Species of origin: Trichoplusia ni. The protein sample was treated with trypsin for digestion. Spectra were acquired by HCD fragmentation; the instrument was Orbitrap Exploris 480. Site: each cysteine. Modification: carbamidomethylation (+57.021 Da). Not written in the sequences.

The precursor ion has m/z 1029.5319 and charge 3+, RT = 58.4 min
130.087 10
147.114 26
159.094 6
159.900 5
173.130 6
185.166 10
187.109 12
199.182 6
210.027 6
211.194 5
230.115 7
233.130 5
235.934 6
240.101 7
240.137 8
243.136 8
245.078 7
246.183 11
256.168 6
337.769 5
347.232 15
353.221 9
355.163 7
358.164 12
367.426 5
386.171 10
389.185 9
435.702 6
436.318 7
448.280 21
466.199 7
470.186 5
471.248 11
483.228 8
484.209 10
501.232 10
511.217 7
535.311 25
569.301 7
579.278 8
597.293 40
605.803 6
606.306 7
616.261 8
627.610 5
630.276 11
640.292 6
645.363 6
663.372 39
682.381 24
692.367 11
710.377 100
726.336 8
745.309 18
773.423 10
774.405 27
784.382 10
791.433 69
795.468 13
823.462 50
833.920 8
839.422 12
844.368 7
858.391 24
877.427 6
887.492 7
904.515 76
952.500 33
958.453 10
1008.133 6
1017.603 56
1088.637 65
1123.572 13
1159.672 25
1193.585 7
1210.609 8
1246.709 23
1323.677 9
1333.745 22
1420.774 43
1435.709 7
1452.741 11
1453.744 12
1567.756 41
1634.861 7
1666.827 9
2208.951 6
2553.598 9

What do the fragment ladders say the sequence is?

Since the precursor at m/z 1029.5319 has charge 3+, its neutral mass is 3085.574 Da.

In the y series, reading runs from the C-terminus and begins at water plus a proton (19.018):
y1 147.114: +128.096 = K
y2 246.183: +99.069 = V
y3 347.232: +101.049 = T
y4 448.280: +101.048 = T
y5 535.311: +87.031 = S
y6 663.372: +128.061 = Q
y7 791.433: +128.061 = Q
y8 904.515: +113.082 = L/I
y9 1017.603: +113.088 = L/I
y10 1088.637: +71.034 = A
y11 1159.672: +71.035 = A
y12 1246.709: +87.037 = S
y13 1333.745: +87.036 = S
y14 1420.774: +87.029 = S
y16 1634.861: +214.087 = tentatively D + V, order unknown
Gap from the last y ion to MH+: 1451.72 = a gap, not read here

Here is the b series, read from the N-terminus and starting from a proton (1.007):
b(n) 240.137: +239.130 = a gap, not read here
b(n) 355.163: +115.026 = D
b(n) 484.209: +129.046 = E
b(n) 597.293: +113.084 = L/I
b(n) 710.377: +113.084 = L/I
b(n) 823.462: +113.085 = L/I
b(n) 952.500: +129.038 = E
b(n) 1123.572: +171.072 = tentatively G + N, order unknown
b(n) 1210.609: +87.037 = S
b(n) 1323.677: +113.068 = L/I
b(n) 1567.756: +244.079 = tentatively D + E, or M(+15.99) + P, order unknown
b(n) 1666.827: +99.071 = V

Across the two ladders, b 1323.677 to the complement of y 1634.861: 129.05 = E
Across the two ladders, b 1567.756 to the complement of y 1634.861: 115.03 = D

Result: (239.130 Da)DELLLE(171.072 Da)SLEDVSSSAALLQQSTTVK, incomplete where a mass is shown. Mass does not tell L from I, so L stands for either.

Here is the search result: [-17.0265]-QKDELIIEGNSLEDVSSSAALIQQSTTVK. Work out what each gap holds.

239.130 = [-17.0265]-QK (calculated 239.127)
171.072 = GN (calculated 171.064)
Whole peptide: calculated 3085.567 Da, measured 3085.574.

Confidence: 0.99
Assigned peaks:
710.377  b6
904.515  y8
791.433  y7
1088.637  y10
1017.603  y9
823.462  b7
1420.774  y14
1567.756  b14
597.293  b5
663.372  y6
952.500  b8
774.405  y7-NH3
147.114  y1
1159.672  y11
535.311  y5
682.381  a6
1246.709  y12
1333.745  y13
448.280  y4
347.232  y3
795.468  a7
1123.572  b10
358.164  int DEL
187.109  int VS
1453.744  b13 13C
692.367  b6-H2O
471.248  int DELI
1452.741  b13
246.183  y2
773.423  y7-H2O
484.209  b4
784.382  b14++
130.087  y1-NH3
1666.827  b15
1323.677  b12
833.920  b15++
240.137  b2
1210.609  b11
243.136  int EL
579.278  b5-H2O
1193.585  b11-NH3
1435.709  b13-NH3
466.199  b4-H2O
569.301  a5
230.115  int SAA
1634.861  y16
887.492  y8-NH3
606.306  b11++ 13C
245.078  int DE
355.163  b3
605.803  b11++
256.168  int AAL
877.427  b16++
645.363  y6-H2O